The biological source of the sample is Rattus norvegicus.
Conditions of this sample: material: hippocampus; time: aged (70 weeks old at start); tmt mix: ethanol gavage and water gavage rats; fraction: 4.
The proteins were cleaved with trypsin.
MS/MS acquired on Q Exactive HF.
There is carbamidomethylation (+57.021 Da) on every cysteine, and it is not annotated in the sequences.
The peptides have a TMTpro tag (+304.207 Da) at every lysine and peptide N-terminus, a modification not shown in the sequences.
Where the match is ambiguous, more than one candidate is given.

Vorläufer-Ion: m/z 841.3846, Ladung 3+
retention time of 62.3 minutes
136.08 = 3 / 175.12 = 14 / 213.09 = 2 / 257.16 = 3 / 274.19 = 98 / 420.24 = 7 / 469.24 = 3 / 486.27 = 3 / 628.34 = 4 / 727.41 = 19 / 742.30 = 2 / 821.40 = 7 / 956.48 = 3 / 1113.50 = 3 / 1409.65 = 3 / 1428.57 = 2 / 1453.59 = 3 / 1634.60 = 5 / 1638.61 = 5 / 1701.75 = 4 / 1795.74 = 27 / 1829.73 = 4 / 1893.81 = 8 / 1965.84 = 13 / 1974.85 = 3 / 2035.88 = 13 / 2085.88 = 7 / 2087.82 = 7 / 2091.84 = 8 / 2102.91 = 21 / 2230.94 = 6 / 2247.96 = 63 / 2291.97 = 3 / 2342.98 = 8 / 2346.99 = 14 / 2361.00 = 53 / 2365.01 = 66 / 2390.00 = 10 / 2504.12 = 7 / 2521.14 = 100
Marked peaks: no assignments
Sequence: no reliable match
Neutral mass: 2521.132 Da